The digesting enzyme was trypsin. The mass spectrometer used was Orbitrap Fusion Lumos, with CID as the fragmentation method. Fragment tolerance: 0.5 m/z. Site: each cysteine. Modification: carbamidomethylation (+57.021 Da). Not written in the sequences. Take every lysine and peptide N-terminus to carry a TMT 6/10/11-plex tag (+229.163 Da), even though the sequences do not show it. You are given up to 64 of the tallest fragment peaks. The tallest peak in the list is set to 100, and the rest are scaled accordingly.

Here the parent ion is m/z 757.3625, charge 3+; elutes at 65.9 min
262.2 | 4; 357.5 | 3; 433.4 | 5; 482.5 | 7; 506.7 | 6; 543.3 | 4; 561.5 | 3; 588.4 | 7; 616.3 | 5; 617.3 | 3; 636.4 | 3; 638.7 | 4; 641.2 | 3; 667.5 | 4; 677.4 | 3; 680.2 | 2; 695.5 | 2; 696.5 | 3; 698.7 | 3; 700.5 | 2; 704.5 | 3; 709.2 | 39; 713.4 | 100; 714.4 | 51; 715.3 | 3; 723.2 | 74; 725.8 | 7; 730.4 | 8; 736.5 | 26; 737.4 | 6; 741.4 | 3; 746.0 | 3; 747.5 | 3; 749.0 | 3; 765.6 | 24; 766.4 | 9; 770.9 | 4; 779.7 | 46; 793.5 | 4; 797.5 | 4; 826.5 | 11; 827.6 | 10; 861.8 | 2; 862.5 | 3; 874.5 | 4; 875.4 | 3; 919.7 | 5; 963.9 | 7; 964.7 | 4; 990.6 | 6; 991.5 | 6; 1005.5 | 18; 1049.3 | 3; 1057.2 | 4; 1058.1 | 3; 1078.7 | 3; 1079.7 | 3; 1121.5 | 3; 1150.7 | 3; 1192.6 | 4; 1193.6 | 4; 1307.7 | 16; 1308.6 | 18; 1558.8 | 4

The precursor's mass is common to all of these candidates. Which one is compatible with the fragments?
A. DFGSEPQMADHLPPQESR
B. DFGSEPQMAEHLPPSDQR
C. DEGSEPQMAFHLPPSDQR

The answer is A. How many b and y ions does each candidate match? 21 for A, 11 for B and 4 for C.

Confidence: 99%
Annotated peaks:
262.2: y2
616.3: y5
636.4: b4
695.5: y6-18
713.4: y6
714.4: y6 M+1
723.2: b11^2
747.5: b5-18
765.6: b5
766.4: b5 M+1
779.7: b12^2
826.5: y7
862.5: b6
990.6: b7
1078.7: y9
1121.5: b8
1192.6: b9
1307.7: b10